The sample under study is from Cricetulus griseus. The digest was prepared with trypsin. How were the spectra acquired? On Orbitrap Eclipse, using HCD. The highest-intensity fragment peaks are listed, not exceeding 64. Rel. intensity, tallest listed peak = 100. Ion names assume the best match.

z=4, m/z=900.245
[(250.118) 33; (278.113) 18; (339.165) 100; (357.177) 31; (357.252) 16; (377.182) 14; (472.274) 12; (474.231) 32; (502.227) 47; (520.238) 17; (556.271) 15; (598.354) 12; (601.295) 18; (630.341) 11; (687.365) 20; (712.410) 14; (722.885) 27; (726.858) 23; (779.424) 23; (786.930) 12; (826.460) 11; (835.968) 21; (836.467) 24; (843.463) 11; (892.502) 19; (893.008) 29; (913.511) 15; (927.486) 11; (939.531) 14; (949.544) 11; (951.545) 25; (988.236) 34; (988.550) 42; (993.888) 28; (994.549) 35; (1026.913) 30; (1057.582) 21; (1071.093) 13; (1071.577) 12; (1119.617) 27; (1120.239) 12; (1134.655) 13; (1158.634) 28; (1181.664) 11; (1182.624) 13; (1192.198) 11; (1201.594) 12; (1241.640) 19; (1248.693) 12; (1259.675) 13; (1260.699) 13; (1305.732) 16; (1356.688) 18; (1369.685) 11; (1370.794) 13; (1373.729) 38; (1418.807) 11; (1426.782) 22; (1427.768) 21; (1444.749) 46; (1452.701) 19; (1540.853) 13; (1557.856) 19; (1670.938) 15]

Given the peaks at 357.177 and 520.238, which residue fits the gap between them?
The spacing of 163.061 matches tyrosine (Y), whose residue mass is 163.063.

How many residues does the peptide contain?
The peptide has 31 residues.

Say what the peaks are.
{"250.12": "internal NY-CO", "278.11": "internal NY", "339.17": "b3-H2O", "357.18": "b3", "357.25": "y3", "377.18": "internal NYV", "472.27": "y4", "502.23": "b4-H2O", "520.24": "b4", "601.30": "b5-H2O", "630.34": "y11++", "687.37": "y12++", "722.89": "y13++", "779.42": "y14++", "786.93": "b13++", "835.97": "y15++", "836.47": "y15++ iso1", "892.50": "y16++", "893.01": "y16++ iso1", "913.51": "y24+++", "993.89": "y26+++", "1026.91": "y27+++", "1057.58": "y9", "1134.66": "y20++", "1158.63": "y10", "1248.69": "y22++", "1259.68": "y11", "1356.69": "y12-NH3", "1373.73": "y12", "1444.75": "y13", "1557.86": "y14", "1670.94": "y15"}

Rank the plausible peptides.
ELNYVQLEIDIKNEIIILANTTNTELKDLPK
Match confidence: almost certain
Alternatives: none found

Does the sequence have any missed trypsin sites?
Yes; the enzyme missed 2, after K12 and K27.

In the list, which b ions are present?
b3, b4 and b13.